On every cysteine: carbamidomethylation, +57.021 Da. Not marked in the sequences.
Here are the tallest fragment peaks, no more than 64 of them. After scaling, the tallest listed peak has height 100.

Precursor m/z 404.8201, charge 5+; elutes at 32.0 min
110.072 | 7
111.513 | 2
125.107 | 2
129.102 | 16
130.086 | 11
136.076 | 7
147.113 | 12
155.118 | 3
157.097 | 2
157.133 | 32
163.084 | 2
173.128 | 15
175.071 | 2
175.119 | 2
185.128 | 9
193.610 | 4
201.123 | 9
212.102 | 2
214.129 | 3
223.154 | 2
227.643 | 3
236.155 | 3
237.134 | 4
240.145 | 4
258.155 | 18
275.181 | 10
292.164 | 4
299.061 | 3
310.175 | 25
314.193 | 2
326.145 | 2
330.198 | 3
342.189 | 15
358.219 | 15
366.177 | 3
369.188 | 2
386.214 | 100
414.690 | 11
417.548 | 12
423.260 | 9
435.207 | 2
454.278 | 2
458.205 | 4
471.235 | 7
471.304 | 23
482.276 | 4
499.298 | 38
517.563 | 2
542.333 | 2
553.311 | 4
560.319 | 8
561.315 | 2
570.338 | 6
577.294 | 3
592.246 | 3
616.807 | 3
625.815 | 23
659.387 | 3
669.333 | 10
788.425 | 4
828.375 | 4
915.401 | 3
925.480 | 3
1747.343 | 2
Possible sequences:
1) RTQIALSPNNHEVHIYK (99%)
Modifications: none | Precursor mass error: -0.4 ppm | Cleavages seen: 14 of 16 | Observed mass: 2019.064 Da | Order not fixed by the main ion series: R1-T2
Explained peaks:
110.072 | 7 <imm(H)>
111.513 | 2 <unassigned>
125.107 | 2 <unassigned>
129.102 | 16 <y1-H2O>
130.086 | 11 <y1-NH3>
136.076 | 7 <imm(Y)>
147.113 | 12 <y1>
155.118 | 3 <unassigned>
157.097 | 2 <unassigned>
157.133 | 32 <internal IA-CO>
163.084 | 2 <unassigned>
173.128 | 15 <internal LS-CO>
175.071 | 2 <unassigned>
175.119 | 2 <unassigned>
185.128 | 9 <internal IA>
193.610 | 4 <b3 2+>
201.123 | 9 <internal LS>
212.102 | 2 <internal PN>
214.129 | 3 <unassigned>
223.154 | 2 <unassigned>
227.643 | 3 <unassigned>
236.155 | 3 <unassigned>
237.134 | 4 <internal VH>
240.145 | 4 <b2-H2O>
258.155 | 18 <b2>
275.181 | 10 <unassigned>
292.164 | 4 <y2-H2O>
299.061 | 3 <unassigned>
310.175 | 25 <y2>
314.193 | 2 <unassigned>
326.145 | 2 <internal PNN>
330.198 | 3 <y5 2+>
342.189 | 15 <unassigned>
358.219 | 15 <a3>
366.177 | 3 <internal HEV>
369.188 | 2 <b3-NH3>
386.214 | 100 <b3>
414.690 | 11 <unassigned>
417.548 | 12 <y10 3+>
423.260 | 9 <y3>
435.207 | 2 <unassigned>
454.278 | 2 <unassigned>
458.205 | 4 <unassigned>
471.235 | 7 <unassigned>
471.304 | 23 <a4>
482.276 | 4 <b4-NH3>
499.298 | 38 <b4>
517.563 | 2 <unassigned>
542.333 | 2 <unassigned>
553.311 | 4 <b5-NH3>
560.319 | 8 <y4>
561.315 | 2 <unassigned>
570.338 | 6 <b5>
577.294 | 3 <y9 2+>
592.246 | 3 <internal PNNHE>
616.807 | 3 <y10-H2O 2+>
625.815 | 23 <y10 2+>
659.387 | 3 <y5>
669.333 | 10 <y11 2+>
788.425 | 4 <y6>
828.375 | 4 <unassigned>
915.401 | 3 <unassigned>
925.480 | 3 <y7>
1747.343 | 2 <unassigned>

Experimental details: The sample was sourced from Homo sapiens. Fragmentation | HCD.